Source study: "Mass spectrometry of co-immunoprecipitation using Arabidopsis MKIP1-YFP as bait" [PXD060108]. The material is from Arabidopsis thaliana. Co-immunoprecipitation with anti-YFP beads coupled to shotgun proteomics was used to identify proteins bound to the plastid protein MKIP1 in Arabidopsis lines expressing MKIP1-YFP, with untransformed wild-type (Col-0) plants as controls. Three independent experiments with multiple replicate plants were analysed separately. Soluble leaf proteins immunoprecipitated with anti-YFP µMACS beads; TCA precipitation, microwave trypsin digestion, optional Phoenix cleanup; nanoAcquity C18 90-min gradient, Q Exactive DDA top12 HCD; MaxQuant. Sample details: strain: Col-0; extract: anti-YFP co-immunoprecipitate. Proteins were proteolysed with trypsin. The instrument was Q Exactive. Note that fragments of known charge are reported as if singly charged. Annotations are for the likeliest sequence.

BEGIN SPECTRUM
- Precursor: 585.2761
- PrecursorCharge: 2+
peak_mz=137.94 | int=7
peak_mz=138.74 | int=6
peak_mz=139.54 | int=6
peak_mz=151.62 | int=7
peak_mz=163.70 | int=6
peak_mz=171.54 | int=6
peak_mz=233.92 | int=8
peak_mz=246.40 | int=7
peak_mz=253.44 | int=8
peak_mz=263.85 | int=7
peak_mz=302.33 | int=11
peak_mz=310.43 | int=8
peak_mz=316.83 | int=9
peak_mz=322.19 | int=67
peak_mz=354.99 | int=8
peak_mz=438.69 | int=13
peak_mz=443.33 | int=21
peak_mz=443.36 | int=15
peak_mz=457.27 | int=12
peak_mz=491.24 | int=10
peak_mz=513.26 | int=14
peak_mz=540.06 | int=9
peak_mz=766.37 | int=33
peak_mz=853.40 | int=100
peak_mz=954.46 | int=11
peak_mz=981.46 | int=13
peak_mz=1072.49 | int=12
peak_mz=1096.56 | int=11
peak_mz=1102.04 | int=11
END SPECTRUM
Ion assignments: y2 +FR 322.19, y6 766.37, y7 +S 853.40, y8 +Q 981.46, y8++ 491.24
Top candidate: TSQSTIDDFR (0.90)
Calculated mass: 1168.5360 Da | Precursor error: +1.4 ppm | Share of listed intensity explained: 49% | Bonds covered: 4 of 9 | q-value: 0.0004 | Measured neutral mass: 1168.538 Da | Residues whose order the peaks leave open: T1-S2, T5-D8, F9-R10